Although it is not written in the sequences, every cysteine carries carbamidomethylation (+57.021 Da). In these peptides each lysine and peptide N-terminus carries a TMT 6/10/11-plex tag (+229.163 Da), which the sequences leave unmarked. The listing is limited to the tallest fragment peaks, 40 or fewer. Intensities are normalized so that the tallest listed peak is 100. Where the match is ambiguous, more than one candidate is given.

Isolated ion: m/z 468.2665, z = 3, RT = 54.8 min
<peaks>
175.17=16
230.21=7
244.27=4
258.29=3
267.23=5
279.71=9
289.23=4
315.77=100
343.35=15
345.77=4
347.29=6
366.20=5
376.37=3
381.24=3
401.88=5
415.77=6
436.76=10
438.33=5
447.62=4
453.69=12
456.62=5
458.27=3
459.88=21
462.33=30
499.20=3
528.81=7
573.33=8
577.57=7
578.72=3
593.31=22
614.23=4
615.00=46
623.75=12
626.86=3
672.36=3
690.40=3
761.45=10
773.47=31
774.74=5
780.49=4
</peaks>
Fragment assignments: y1 = 175.17; y3 = 347.29; y5 = 573.33; y6 = 672.36; y7 = 773.47; b2++ = 258.29; b3++ = 315.77; b4++ = 366.20; b5++ = 415.77; b7++ = 528.81; b9++ = 615.00; precursor-H2O+++ = 462.33
Rank 1: REDTVIIGDR 99%
PTMs: only the fixed ones
Formula: C56[13C]4H104N17[15N]O20
Theoretical neutral mass: 1401.7779 Da
Precursor mass error: -0.2 ppm
Cleavages seen: 6 of 9
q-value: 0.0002
Protein: Dihydroxyacetone phosphatase (PAPYR_3417, A0ABQ8UMI4)
Protein's organism: Paratrimastix pyriformis
Precursor neutral mass: 1401.778 Da

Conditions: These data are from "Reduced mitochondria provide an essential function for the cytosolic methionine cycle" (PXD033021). Origin (species): Paratrimastix pyriformis. Recorded for this sample: material: cells; tmt channels: differential centrifugation subcellular fractions (LOPIT). The digesting enzyme was trypsin. Fragmentation was carried out by CID, with Orbitrap Fusion as the instrument. The fragment scans are low resolution (about ±0.5 m/z).